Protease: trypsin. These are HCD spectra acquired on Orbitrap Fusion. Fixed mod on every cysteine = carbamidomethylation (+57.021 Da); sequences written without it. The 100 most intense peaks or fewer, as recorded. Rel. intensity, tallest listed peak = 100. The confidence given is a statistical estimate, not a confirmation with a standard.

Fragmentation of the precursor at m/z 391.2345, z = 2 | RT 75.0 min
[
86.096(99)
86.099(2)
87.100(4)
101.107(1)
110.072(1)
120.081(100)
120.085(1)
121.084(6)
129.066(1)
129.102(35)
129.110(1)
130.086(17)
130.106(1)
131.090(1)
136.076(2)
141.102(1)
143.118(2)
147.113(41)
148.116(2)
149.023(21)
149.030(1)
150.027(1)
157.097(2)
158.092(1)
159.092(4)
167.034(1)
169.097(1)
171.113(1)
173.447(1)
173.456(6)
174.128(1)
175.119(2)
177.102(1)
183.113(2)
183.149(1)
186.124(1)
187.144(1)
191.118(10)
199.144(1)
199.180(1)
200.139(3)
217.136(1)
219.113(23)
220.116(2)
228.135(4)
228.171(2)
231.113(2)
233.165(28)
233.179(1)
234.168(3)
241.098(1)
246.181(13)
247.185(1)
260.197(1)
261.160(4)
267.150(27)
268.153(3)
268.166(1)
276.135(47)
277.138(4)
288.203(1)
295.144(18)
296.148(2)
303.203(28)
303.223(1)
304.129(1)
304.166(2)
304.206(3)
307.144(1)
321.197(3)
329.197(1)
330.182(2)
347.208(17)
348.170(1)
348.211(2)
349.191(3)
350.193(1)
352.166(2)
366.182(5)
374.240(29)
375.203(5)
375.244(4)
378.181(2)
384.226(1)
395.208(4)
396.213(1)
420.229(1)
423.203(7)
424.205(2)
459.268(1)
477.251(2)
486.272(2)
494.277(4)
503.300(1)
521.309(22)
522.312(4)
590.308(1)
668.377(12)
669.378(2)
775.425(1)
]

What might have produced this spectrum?
IFFAGVK
Match confidence: firm
Also possible: none in contention

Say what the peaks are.
m/z 120.081: F immonium
m/z 86.096: L/I immonium
m/z 276.135: internal FAG
m/z 147.113: y(1)
m/z 129.102: y(1)-H2O
m/z 374.240: y(4)
m/z 303.203: y(3)
m/z 233.165: a(2)
m/z 267.150: internal FF-CO
m/z 219.113: internal FA
m/z 521.309: y(5)
m/z 295.144: internal FF
m/z 130.086: y(1)-NH3
m/z 246.181: y(2)
m/z 668.377: y(6)
m/z 191.118: internal FA-CO
m/z 423.203: internal FFAG
m/z 121.084: F immonium 13C
m/z 366.182: internal FFA
m/z 375.203: internal FAGV
m/z 277.138: internal FAG 13C
m/z 87.100: L/I immonium 13C
m/z 261.160: b(2)
m/z 522.312: y(5) 13C
m/z 375.244: y(4) 13C
m/z 228.135: internal AGV
m/z 268.153: internal FF-CO 13C
m/z 234.168: a(2) 13C
m/z 157.097: internal GV
m/z 220.116: internal FA 13C
m/z 669.378: y(6) 13C
m/z 228.171: y(2)-H2O
m/z 148.116: y(1) 13C
m/z 296.148: internal FF 13C
m/z 424.205: internal FFAG 13C
m/z 130.106: y(1)-H2O 13C
m/z 247.185: y(2) 13C
m/z 129.066: internal AG
m/z 131.090: y(1)-NH3 13C
m/z 101.107: K immonium

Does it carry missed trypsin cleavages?
Zero missed sites.

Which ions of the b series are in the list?
b2.

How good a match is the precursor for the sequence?
The calculated value is m/z 391.2340, and the resulting error is +1.3 ppm.